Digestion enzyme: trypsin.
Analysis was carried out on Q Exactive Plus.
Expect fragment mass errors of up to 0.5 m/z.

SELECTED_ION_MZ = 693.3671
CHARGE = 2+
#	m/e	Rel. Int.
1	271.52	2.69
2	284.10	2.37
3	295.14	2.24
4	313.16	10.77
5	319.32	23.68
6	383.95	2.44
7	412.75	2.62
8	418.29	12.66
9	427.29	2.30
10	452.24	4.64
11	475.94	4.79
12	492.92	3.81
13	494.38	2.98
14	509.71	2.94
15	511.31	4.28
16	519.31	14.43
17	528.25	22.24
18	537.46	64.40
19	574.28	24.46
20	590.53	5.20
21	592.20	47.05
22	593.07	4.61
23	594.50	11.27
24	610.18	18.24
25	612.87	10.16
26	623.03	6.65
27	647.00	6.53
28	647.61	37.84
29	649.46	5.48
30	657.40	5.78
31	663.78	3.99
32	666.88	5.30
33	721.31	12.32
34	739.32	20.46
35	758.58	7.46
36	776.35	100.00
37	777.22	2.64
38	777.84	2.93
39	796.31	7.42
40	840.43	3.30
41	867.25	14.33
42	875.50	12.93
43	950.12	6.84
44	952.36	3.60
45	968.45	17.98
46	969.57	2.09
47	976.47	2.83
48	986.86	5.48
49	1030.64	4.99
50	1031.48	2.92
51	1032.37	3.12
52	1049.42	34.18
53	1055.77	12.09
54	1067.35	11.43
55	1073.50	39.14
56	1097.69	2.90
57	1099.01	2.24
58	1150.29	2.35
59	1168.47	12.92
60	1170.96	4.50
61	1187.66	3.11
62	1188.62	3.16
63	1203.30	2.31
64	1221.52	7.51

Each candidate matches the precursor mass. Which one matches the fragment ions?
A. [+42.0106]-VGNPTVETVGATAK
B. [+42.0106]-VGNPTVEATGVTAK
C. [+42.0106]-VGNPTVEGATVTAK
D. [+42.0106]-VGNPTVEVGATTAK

[+42.0106]-VGNPTVEGATVTAK, listed as C. Matched b and y ion counts: 17 for A, 18 for B, 22 for C and 16 for D.

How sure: 85%
Interpreted peaks: y(8) at 776.35; y(11)^2 at 537.46; b(6)-H2O at 592.20; y(11) at 1073.50; y(7) at 647.61; b(11)-H2O at 1049.42; y(3) at 319.32; y(11)-H2O^2 at 528.25; b(7) at 739.32; b(6) at 610.18; b(10) at 968.45; y(5) at 519.31; b(9) at 867.25; y(9) at 875.50; b(12) at 1168.47; y(4) at 418.29; b(7)-H2O at 721.31; b(11) at 1067.35; y(12)^2 at 594.50; b(3) at 313.16; b(13)-H2O at 1221.52; b(8) at 796.31; b(6)-H2O+i at 593.07; b(5) at 511.31; y(12) at 1187.66; b(5)-NH3 at 494.38; y(10) at 976.47; y(8)+i at 777.22; b(3)-H2O at 295.14; b(10)+i at 969.57